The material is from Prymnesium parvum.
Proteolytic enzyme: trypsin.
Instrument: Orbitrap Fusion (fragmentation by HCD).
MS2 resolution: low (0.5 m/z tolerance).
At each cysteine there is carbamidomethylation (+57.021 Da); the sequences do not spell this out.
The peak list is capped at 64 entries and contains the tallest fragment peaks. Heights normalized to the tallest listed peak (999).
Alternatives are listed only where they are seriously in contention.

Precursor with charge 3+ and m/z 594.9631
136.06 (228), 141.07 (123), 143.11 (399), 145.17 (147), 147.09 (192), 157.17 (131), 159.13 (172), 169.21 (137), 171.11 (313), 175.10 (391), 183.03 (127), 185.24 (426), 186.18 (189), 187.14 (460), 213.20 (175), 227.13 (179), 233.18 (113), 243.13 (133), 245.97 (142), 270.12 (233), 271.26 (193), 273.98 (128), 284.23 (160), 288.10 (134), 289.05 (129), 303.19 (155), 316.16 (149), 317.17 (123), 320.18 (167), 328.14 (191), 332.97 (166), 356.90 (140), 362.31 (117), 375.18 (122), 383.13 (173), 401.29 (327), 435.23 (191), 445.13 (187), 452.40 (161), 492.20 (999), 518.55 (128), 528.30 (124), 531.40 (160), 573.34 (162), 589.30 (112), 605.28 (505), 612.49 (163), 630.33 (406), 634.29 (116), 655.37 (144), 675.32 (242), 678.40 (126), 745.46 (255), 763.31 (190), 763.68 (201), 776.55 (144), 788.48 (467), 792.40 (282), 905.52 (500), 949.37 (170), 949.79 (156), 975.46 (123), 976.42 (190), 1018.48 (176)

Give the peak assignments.
175.10,y1
288.10,y2
435.23,y3
492.20,y4
605.28,y5
303.19,y5(2+)
763.31,y7
185.24,b2
445.13,b4
630.33,b6
745.46,y7-18
270.12,a3 or y2-18
949.37,b9 or y9

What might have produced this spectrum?
SPIM(+15.99)GQFGDAGTIGFLR 99%